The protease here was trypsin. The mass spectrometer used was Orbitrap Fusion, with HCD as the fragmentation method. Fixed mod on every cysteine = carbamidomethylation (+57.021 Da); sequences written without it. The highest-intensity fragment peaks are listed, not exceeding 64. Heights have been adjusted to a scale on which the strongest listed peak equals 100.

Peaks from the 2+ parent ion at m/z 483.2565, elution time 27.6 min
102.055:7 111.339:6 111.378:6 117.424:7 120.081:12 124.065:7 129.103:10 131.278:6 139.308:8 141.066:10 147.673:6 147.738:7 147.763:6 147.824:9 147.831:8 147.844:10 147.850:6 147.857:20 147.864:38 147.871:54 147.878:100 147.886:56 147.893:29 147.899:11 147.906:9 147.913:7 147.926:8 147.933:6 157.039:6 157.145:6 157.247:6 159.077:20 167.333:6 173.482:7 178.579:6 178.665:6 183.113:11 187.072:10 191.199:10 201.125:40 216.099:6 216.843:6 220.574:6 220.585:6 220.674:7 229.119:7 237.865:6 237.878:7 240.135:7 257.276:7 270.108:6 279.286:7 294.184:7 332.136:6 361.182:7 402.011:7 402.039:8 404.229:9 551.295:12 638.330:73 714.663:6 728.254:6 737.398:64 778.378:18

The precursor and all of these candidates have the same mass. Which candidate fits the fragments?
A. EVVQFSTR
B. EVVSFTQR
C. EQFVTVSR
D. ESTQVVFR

B = EVVSFTQR. Counting the matched b and y ions gives 3 for A, 5 for B, 0 for C and 0 for D.

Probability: 0.95
What each peak is: y(5) = 638.330, y(6) = 737.398, a(2) = 201.125, Imm-F = 120.081, y(4) = 551.295, y(3) = 404.229, b(2) = 229.119, a(1) = 102.055